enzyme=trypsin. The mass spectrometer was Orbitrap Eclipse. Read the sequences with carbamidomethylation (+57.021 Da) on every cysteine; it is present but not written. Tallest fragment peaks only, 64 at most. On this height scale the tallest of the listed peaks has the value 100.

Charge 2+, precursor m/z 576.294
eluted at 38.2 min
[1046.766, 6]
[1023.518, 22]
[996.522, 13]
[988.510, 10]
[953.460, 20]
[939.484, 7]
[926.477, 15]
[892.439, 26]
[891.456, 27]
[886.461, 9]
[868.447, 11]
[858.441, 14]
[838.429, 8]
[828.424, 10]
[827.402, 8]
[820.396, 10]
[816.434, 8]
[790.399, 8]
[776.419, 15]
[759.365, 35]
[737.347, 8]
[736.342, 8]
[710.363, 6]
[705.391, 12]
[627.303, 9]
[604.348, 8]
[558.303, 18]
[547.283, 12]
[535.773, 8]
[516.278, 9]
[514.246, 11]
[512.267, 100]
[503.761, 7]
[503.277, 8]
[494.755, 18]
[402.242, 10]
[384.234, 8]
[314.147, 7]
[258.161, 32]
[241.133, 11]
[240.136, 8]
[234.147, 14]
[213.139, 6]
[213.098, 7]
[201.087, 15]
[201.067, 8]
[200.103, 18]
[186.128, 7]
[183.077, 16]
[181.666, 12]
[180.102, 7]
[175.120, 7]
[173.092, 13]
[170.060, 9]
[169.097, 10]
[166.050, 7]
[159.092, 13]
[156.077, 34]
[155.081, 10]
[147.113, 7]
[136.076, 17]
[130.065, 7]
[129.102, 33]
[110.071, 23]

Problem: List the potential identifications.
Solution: GAPVDRLETGH, 99%

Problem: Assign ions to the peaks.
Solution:
Imm-H 110.071
y1 156.077
y2 213.098
y3 314.147
y9-NH3^2 503.761
y9^2 512.267
y7 827.402
b8 838.429
y8 926.477
b9 939.484
b10 996.522
y9 1023.518

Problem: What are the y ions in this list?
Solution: y1, y2, y3, y7, y8 and y9.

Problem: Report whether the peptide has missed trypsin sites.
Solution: 1: after R6.

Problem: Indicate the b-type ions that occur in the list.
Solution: b8, b9 and b10.